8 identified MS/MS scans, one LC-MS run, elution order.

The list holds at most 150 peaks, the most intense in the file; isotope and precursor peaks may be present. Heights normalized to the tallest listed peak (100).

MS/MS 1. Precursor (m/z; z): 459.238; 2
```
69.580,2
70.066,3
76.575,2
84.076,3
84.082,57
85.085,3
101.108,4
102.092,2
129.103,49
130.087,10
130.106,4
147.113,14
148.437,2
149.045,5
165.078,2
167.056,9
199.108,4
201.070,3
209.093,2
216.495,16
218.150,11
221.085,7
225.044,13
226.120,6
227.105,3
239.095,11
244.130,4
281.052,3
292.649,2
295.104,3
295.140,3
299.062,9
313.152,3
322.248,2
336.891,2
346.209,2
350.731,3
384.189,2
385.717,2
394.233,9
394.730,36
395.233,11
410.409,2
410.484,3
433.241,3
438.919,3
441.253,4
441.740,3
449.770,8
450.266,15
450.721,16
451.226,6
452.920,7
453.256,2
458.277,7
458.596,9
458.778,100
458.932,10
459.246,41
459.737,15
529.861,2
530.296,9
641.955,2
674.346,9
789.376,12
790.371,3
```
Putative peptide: KDGSPSQAK
Est. probability: 99%
PTMs: none | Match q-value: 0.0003
Ion assignments: 70.066 is immonium P | 84.082 is immonium K-17 | 85.085 is immonium K-17+i | 101.108 is a1 | 129.103 is y1-18 | 130.087 is y1-17 | 130.106 is y1-18+i | 147.113 is y1 | 218.150 is y2 | 226.120 is b2-18 | 227.105 is b2-17 | 244.130 is b2 | 295.140 is int PSQ-18 | 313.152 is int PSQ | 346.209 is y3 | 384.189 is int PSQA | 433.241 is y4 | 450.721 is parent-17^2 | 451.226 is parent-17^2+i | 530.296 is y5 | 674.346 is y7 | 789.376 is y8

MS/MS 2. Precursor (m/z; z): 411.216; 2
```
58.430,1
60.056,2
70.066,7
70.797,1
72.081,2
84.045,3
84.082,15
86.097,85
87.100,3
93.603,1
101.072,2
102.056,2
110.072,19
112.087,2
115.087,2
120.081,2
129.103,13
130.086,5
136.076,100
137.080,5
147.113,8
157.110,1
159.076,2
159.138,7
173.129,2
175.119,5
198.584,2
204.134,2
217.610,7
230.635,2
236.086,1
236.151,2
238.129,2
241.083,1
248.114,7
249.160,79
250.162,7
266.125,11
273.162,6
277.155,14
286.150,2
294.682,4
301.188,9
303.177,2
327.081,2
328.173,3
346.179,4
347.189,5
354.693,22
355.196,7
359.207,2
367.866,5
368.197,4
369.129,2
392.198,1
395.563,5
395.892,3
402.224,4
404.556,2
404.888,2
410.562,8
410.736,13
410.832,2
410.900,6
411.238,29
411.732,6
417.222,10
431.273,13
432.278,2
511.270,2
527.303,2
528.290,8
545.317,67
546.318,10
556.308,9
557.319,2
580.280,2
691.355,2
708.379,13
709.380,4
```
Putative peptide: GAHPGTPGK
Est. probability: 90%
PTMs: none | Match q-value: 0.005
Ion assignments: 70.066 is immonium P | 84.082 is immonium K-17 | 101.072 is a2 | 110.072 is immonium H | 129.103 is y1-18 | 130.086 is y1-17 | 147.113 is y1 | 204.134 is y2 | 238.129 is a3 | 248.114 is b3-18 | 266.125 is b3 | 301.188 is y3 | 347.189 is y7^2 | 556.308 is y6

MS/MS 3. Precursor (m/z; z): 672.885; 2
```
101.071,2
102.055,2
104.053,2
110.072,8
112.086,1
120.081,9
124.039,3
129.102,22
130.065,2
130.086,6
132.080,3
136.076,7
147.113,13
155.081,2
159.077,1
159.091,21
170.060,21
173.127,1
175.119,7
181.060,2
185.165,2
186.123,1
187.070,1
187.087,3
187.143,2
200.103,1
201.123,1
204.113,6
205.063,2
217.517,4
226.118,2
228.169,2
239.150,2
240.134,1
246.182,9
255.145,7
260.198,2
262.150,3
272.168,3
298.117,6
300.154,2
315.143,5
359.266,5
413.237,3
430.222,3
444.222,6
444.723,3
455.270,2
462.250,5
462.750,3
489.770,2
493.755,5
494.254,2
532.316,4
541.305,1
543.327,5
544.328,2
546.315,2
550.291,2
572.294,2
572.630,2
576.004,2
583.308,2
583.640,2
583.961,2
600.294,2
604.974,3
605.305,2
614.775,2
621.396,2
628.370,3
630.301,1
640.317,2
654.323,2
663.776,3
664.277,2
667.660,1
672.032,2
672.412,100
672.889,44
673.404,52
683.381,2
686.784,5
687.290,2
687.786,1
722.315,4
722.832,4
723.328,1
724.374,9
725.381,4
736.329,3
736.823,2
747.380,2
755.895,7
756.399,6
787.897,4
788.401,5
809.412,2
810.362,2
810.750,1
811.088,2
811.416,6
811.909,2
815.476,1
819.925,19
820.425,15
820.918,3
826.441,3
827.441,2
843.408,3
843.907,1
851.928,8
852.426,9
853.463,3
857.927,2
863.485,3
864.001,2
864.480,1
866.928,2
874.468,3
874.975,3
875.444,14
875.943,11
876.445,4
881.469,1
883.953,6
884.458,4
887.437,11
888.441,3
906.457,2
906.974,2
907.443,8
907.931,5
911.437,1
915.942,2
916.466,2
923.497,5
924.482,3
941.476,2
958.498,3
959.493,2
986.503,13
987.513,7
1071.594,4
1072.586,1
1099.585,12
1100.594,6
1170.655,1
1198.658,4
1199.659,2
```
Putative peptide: VRAQPGDYVLVK
Est. probability: 99%
PTMs: none | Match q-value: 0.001
Ion assignments: 101.071 is immonium Q | 112.086 is immonium R-17 | 129.102 is y1-18 | 130.086 is y1-17 | 136.076 is immonium Y | 147.113 is y1 | 228.169 is y2-18 | 239.150 is b2-17 | 246.182 is y2 | 359.266 is y3 | 444.222 is b8^2 | 444.723 is b8^2+i | 455.270 is b4 | 493.755 is b9^2 | 494.254 is b9^2+i | 621.396 is y5 | 672.889 is parent^2 | 724.374 is b7 | 725.381 is b7+i | 887.437 is b8 | 888.441 is b8+i | 986.503 is b9 | 987.513 is b9+i | 1071.594 is a10 | 1099.585 is b10 | 1100.594 is b10+i | 1170.655 is a11 | 1198.658 is b11 | 1199.659 is b11+i

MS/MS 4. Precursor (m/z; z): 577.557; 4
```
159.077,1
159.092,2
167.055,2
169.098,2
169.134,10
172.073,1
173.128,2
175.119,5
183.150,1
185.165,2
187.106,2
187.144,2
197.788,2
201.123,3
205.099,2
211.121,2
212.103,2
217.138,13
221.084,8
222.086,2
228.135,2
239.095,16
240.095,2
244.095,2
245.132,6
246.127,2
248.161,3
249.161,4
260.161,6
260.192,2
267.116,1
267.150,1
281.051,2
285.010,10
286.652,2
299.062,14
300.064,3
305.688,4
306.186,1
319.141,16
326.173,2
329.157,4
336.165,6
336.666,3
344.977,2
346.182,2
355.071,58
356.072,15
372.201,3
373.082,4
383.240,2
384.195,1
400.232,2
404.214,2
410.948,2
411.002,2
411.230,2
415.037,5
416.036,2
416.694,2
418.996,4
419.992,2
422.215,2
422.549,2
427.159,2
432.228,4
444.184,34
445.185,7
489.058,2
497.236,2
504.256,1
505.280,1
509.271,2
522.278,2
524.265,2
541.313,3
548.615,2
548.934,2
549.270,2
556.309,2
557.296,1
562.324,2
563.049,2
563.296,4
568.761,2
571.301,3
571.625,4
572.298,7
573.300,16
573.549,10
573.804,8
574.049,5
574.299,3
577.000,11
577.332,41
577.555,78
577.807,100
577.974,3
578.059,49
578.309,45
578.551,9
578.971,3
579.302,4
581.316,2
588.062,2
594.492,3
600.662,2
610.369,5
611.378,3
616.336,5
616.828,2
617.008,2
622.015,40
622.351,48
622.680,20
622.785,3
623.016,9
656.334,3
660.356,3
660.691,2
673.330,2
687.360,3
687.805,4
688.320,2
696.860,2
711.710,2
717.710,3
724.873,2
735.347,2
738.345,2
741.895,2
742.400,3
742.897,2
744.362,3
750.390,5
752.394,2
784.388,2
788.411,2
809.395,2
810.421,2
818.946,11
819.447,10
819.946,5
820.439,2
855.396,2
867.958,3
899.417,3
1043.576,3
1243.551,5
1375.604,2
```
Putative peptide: RGDDARPGPWRPFVKPGGWR
Est. probability: 90%
PTMs: none | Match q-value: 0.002
Ion assignments: 159.092 is immonium W | 175.119 is y1 | 212.103 is int PGG | 286.652 is y5^2 | 329.157 is b3 | 336.165 is b6^2 | 336.666 is b6^2+i | 400.232 is y7^2 | 422.215 is b11^3 | 422.549 is b11^3+i | 427.159 is b4-17 | 444.184 is b4 | 445.185 is b4+i | 572.298 is y5 | 573.300 is parent-17^4 | 573.549 is parent-17^4+i | 573.804 is parent-17^4+2i | 577.555 is parent^4 | 577.807 is parent^4+i | 578.059 is parent^4+2i | 578.309 is parent^4+3i | 579.302 is b15^3 | 622.015 is y16^3 | 622.351 is y16^3+i | 622.680 is y16^3+2i | 623.016 is y16^3+3i | 660.356 is y17^3 | 660.691 is y17^3+i | 711.710 is b19^3 | 717.710 is y19^3 | 810.421 is y14-17^2 | 818.946 is y14^2 | 819.447 is y14^2+i | 819.946 is y14^2+2i | 1043.576 is y9

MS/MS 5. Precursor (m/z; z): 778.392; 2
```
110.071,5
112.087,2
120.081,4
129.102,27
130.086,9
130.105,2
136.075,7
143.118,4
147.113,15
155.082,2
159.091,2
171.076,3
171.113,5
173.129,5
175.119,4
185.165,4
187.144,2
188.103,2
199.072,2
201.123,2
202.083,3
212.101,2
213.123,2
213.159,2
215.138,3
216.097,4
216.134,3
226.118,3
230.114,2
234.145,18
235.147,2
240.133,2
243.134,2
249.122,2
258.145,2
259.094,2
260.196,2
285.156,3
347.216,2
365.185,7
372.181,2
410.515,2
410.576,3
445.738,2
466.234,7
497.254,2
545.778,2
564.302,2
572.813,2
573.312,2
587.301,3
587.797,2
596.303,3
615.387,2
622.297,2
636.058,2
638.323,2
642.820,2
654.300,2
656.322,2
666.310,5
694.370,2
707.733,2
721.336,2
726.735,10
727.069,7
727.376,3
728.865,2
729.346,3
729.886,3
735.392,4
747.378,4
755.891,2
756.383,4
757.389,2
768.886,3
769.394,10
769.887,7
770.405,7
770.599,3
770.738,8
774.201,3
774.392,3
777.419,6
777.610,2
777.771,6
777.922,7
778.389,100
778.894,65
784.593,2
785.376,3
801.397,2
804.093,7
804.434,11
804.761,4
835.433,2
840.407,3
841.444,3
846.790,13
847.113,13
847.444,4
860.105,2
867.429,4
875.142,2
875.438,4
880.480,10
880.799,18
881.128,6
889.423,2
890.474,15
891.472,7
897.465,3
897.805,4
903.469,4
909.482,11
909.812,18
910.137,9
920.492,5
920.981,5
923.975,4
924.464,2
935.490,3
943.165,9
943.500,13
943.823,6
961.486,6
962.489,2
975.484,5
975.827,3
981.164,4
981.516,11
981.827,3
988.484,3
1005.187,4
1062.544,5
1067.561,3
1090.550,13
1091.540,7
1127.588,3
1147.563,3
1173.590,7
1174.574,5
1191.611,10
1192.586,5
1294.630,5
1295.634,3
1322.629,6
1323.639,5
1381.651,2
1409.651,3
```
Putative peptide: SALRVTFDAETMSK
Est. probability: 90%
PTMs: none | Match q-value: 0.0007
Ion assignments: 112.087 is immonium R-17 | 120.081 is immonium F | 129.102 is y1-18 | 130.086 is y1-17 | 130.105 is y1-18+i | 147.113 is y1 | 216.134 is y2-18 | 234.145 is y2 | 235.147 is y2+i | 365.185 is y3 | 445.738 is b8^2 | 466.234 is y4 | 545.778 is b10^2 | 587.301 is b11-18^2 | 587.797 is b11-18^2+i | 596.303 is b11^2 | 642.820 is y11^2 | 666.310 is y6 | 769.394 is parent-18^2 | 778.389 is parent^2 | 778.894 is parent^2+i | 890.474 is b8 | 891.472 is b8+i | 943.500 is b9-18 | 1090.550 is b10 | 1173.590 is b11-18 | 1174.574 is b11-17 | 1191.611 is b11 | 1322.629 is b12 | 1323.639 is b12+i | 1409.651 is b13

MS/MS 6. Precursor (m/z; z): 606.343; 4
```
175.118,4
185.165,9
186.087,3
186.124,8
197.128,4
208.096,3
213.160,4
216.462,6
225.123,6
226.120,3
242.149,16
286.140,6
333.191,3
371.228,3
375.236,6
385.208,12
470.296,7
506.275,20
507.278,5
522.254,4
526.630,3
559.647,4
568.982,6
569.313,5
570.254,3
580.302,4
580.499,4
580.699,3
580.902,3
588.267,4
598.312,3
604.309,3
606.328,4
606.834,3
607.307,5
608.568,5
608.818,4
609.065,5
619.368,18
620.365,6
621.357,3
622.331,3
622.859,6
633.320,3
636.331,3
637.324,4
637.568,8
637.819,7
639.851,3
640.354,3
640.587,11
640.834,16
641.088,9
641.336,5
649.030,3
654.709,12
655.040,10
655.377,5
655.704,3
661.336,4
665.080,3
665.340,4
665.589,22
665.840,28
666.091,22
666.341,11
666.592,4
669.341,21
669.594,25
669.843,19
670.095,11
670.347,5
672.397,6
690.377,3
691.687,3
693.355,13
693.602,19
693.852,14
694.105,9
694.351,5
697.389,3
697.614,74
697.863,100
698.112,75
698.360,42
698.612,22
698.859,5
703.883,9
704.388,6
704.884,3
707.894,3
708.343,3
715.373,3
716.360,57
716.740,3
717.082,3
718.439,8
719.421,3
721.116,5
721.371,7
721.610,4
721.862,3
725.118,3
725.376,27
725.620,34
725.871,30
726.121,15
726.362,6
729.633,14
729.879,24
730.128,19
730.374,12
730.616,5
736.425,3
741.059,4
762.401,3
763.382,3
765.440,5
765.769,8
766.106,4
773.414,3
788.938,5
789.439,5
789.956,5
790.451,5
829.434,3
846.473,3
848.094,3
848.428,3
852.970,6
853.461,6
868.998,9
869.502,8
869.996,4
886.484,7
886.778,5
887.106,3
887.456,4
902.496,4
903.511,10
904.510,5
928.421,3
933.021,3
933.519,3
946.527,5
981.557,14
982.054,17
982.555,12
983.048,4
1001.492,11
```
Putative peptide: GAFGKPQGTVARVHIGQVIMSIR
Est. probability: 99%
PTMs: none | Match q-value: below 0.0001
Ion assignments: 175.118 is y1 | 375.236 is y3 | 506.275 is y4 | 507.278 is y4+i | 568.982 is b17^3 | 569.313 is b17^3+i | 619.368 is y5 | 654.709 is y18^3 | 655.040 is y18^3+i | 655.377 is y18^3+2i | 669.341 is b7-17 | 703.883 is b14^2 | 704.388 is b14^2+i | 704.884 is b14^2+2i | 718.439 is y6 | 725.376 is b8-18 | 726.362 is b8-17 | 765.440 is y21^3 | 765.769 is y21^3+i | 766.106 is y21^3+2i | 788.938 is b16^2 | 789.439 is b16^2+i | 789.956 is y14^2 | 846.473 is y7 | 852.970 is b17^2 | 868.998 is y16^2 | 869.502 is y16^2+i | 869.996 is y16^2+2i | 886.484 is y8-17 | 902.496 is b18^2 | 903.511 is y8 | 904.510 is y8+i | 933.021 is y17^2 | 933.519 is y17^2+i | 981.557 is y18^2 | 982.054 is y18^2+i | 982.555 is y18^2+2i | 983.048 is y18^2+3i

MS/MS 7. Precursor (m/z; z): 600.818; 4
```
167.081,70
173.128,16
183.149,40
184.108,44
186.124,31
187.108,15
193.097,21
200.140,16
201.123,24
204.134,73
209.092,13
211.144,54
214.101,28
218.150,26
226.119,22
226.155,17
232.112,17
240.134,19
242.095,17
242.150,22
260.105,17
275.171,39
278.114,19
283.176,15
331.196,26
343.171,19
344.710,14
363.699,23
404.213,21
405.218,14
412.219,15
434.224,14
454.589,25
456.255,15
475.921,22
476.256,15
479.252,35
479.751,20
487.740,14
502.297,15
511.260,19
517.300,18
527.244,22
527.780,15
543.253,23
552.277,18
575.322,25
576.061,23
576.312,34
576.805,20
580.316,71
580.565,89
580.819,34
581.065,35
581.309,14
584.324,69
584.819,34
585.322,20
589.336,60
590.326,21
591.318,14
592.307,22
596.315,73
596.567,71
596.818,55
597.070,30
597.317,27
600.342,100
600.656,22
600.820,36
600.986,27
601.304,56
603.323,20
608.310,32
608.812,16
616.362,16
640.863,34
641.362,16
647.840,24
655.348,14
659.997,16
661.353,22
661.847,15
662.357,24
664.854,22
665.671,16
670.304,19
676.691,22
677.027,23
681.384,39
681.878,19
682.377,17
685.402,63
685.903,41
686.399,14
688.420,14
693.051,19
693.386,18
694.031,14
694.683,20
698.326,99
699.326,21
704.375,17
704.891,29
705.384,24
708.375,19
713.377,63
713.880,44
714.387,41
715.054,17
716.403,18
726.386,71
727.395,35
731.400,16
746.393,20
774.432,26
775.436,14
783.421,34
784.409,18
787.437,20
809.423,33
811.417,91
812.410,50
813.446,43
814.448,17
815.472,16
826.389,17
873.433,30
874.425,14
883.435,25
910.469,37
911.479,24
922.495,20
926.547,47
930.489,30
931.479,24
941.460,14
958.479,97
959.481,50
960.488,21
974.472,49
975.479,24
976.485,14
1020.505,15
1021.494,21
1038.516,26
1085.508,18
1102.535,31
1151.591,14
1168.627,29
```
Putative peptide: QMLGERLFPLIQTM[+15.9949]HSNLAGK
Est. probability: 99%
PTMs: oxidation on M14 | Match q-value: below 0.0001
Ion assignments: 183.149 is int PL-28 | 186.124 is y2-18 | 187.108 is y2-17 | 204.134 is y2 | 211.144 is int PL | 232.112 is a2 | 242.095 is b2-18 | 242.150 is int IQ | 260.105 is b2 | 275.171 is y3 | 343.171 is int GER | 363.699 is y7^2 | 456.255 is int LGER | 475.921 is y13^3 | 476.256 is y13^3+i | 479.252 is b8-18^2 | 479.751 is b8-18^2+i | 487.740 is y9^2 | 502.297 is y5 | 527.780 is b9-18^2 | 543.253 is y10-17^2 | 576.312 is y11-64^2 | 584.324 is b10-18^2 | 584.819 is parent-64^4 | 589.336 is y6 | 596.315 is parent-18^4 | 596.567 is parent-17^4 | 596.818 is parent-17^4+i | 597.070 is parent-17^4+2i | 597.317 is parent-17^4+3i | 600.820 is parent^4 | 608.310 is y11^2 | 608.812 is y11^2+i | 640.863 is b11-18^2 | 641.362 is b11-18^2+i | 664.854 is y12^2 | 676.691 is y18^3 | 677.027 is y18^3+i | 698.326 is b6-17 | 699.326 is b6-17+i | 704.375 is y13-18^2 | 704.891 is b12-18^2 | 705.384 is b12-17^2 | 708.375 is y7-18 | 713.377 is y13^2 | 713.880 is y13^2+i | 714.387 is y13^2+2i | 726.386 is y7 | 727.395 is y7+i | 809.423 is y8-64 | 811.417 is b7-17 | 873.433 is y8 | 910.469 is y9-64 | 911.479 is y9-64+i | 941.460 is b16-17^2 | 958.479 is b8-17 | 959.481 is b8-17+i | 960.488 is b8-17+2i | 974.472 is y9 | 975.479 is y9+i | 976.485 is y9+2i | 1085.508 is y10-17 | 1102.535 is y10 | 1168.627 is b10-17

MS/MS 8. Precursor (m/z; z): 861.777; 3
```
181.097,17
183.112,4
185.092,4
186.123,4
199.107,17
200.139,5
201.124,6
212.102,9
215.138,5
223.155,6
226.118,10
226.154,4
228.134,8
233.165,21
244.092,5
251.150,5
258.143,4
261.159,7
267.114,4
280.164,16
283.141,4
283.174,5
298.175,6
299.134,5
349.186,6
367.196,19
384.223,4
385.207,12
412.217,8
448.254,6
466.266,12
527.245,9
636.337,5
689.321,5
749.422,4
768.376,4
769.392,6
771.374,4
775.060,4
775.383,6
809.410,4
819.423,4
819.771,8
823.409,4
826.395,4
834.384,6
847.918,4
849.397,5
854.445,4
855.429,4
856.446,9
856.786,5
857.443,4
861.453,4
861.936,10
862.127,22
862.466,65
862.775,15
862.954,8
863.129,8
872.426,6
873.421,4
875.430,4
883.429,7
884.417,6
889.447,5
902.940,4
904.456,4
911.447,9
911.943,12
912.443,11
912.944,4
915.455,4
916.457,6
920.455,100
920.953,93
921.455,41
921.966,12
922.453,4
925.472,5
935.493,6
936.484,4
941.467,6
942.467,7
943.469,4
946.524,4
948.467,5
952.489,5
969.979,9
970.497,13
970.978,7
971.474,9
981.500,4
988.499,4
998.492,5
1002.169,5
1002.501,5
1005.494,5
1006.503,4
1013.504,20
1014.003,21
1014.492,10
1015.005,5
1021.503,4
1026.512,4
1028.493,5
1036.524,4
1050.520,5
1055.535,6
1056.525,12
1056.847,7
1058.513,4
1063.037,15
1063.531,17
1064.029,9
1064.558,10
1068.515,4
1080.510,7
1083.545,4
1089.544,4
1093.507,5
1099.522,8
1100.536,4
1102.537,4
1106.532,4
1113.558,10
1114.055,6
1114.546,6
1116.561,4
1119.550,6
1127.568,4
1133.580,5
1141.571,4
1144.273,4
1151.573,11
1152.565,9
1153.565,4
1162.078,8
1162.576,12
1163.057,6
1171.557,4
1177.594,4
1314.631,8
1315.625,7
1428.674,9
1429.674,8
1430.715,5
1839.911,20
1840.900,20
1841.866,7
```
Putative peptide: LFPTVSVPSNLNYSEWLRGFEK
Est. probability: 99%
PTMs: none | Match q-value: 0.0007
Ion assignments: 233.165 is a2 | 258.143 is y2-18 | 261.159 is b2 | 280.164 is int PTV-18 | 298.175 is int PTV | 299.134 is int PSN | 385.207 is int PTVS | 412.217 is int PSNL | 636.337 is y5 | 689.321 is int PSNLNY | 749.422 is y6 | 771.374 is y12^2 | 775.060 is y20^3 | 819.423 is y13-18^2 | 911.447 is y15-18^2 | 911.943 is y15-17^2 | 912.443 is y15-17^2+i | 912.944 is y15-17^2+2i | 920.455 is y15^2 | 920.953 is y15^2+i | 921.455 is y15^2+2i | 935.493 is y7 | 969.979 is y16^2 | 1013.504 is y17^2 | 1014.003 is y17^2+i | 1063.037 is y18^2 | 1063.531 is y18^2+i | 1064.029 is y18^2+2i | 1064.558 is y8 | 1113.558 is y19^2 | 1114.055 is y19^2+i | 1133.580 is y9-18 | 1151.573 is y9 | 1162.078 is y20^2 | 1162.576 is y20^2+i | 1314.631 is y10 | 1315.625 is y10+i | 1428.674 is y11 | 1429.674 is y11+i | 1839.911 is y15 | 1840.900 is y15+i

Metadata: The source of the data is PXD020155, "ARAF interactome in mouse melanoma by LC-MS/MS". organism=Mus musculus. The enzyme used for digestion was trypsin. Peptides were fragmented with HCD and the spectra were recorded on Q Exactive HF-X.